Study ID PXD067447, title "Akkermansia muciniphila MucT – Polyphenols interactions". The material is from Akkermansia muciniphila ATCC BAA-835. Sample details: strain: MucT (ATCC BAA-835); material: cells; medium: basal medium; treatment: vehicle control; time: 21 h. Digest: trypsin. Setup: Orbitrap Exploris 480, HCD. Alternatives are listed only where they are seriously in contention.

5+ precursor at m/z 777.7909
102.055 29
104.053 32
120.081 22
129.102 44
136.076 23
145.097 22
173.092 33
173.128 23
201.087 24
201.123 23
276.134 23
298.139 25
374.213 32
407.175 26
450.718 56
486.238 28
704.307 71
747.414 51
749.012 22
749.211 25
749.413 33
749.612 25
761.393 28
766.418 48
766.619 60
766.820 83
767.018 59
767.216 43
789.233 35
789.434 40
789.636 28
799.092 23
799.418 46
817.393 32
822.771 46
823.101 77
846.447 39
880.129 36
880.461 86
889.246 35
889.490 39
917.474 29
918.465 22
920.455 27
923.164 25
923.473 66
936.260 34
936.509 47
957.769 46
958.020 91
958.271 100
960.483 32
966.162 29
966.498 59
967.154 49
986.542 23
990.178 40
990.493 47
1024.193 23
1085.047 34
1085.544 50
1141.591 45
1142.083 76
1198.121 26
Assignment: QFMPAELTAEETAAILETVMKETGASAKKDMGQVMK 0.90
Modifications: none
Elemental formula: C166H278N42O56S4
Monoisotopic mass: 3883.9080 Da
Precursor mass error: +2.6 ppm
Intensity explained: 36%
Bond coverage: 12 of 35
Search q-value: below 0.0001
From protein: GatB/YqeY domain protein (Amuc_0067, B2ULC3)
Residues whose order the peaks leave open: Q1-F2, P4-E6, T8-A9, E17-V19, M20-K36
Fragment annotation: 920.455 is y17++; 1085.047 is y20++; 1141.591 is y21++; 761.393 is y21+++; 1198.121 is y22++; 799.092 is y22+++; 822.771 is y23+++; 846.447 is y24+++; 880.129 is y25+++; 966.162 is y27+++; 276.134 is b2+; 407.175 is b3+; 704.307 is b6+; 817.393 is b7+; 129.102 is y1-H2O+; 918.465 is y8-H2O+; 298.139 is internal-PAE; 102.055 is imm(E); 104.053 is imm(M); 120.081 is imm(F); 823.101 is y23+++ isotope; 880.461 is y25+++ isotope; 966.498 is y27+++ isotope; 1085.544 is y20++ isotope